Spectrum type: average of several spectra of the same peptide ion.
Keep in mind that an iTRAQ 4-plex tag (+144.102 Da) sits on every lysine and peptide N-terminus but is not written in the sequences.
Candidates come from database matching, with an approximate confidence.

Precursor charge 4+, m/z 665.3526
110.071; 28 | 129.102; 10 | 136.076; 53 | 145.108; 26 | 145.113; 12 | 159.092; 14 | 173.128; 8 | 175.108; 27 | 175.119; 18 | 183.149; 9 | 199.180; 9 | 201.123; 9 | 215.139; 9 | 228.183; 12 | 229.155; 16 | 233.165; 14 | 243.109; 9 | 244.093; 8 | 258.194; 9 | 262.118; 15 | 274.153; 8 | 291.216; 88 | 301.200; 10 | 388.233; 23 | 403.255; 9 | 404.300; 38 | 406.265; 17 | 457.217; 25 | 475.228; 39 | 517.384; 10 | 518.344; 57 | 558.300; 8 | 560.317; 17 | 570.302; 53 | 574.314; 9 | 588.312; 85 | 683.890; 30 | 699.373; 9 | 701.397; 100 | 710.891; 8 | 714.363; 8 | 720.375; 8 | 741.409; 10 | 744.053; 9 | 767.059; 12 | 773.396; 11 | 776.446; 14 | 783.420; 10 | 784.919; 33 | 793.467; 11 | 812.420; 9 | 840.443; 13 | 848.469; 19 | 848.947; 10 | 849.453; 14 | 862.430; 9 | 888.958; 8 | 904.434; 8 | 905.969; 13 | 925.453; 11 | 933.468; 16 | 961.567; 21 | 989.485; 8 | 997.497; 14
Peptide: ENSLLFNQSDKWDQFINK [99%]
Formula: C112[13C]9H184N29[15N]3O35; Calculated mass: 2657.3815 Da; Residues the ladder does not order: N2-S3, K11-D13, I16-N17
Peak labels:
145.11,cleaved tag
159.09,immonium W
173.13,SL-CO internal
201.12,SL internal
243.11,NQ internal
244.09,DQ internal
262.12,FN internal
274.15,b1
291.22,y1
388.23,y2-NH3
457.22,b3-H2O
475.23,b3
518.34,y3
560.32,a4
570.30,b4-H2O
574.31,DKW internal
588.31,b4
683.89,y8^2+
701.40,b5
741.41,y9^2+
776.45,y5-NH3
784.92,y10^2+
793.47,y5
840.44,y11-NH3^2+
848.47,b6
848.95,y11^2+
849.45,y11^2+ isotope
905.97,y12^2+
933.47,b13^2+
997.50,b14^2+

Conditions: The sample material stems from Plasmodium falciparum. The spectra were recorded with HCD fragmentation.